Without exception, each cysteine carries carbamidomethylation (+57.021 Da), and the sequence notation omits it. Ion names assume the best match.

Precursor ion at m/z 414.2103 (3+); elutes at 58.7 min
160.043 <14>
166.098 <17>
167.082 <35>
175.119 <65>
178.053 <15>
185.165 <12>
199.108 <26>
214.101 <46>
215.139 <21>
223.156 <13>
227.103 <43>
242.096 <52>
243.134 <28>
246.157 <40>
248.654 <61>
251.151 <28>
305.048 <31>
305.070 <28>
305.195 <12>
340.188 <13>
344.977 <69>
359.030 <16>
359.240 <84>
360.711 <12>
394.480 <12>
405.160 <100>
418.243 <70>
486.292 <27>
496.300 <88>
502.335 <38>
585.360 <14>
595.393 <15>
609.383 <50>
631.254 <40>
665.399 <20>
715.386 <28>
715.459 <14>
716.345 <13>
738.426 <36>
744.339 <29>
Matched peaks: 175.119: y1; 246.157: y2; 359.240: y3; 496.300: y4; 248.654: y4^2; 609.383: y5; 305.195: y5^2; 738.426: y6; 418.243: y7^2; 360.711: y6-H2O^2; 340.188: int PEL
Ranking:
- [Gln->pyro-Glu]-QMYPELHIAR | secure, 99%
Chemical formula: C56H85N15O15S; Mass error: +1.6 ppm; Matched intensity: 39%; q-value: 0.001; From protein: Amyloid beta precursor like protein 1 (Aplp1, Q03157); Organism: Mus musculus; Observed mass: 1239.609 Da

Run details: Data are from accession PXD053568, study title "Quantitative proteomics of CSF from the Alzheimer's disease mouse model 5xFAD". Origin (species): Mus musculus. Sample conditions: material: cerebrospinal fluid. Digest: trypsin. Instrument: Q Exactive HF (fragmentation by HCD).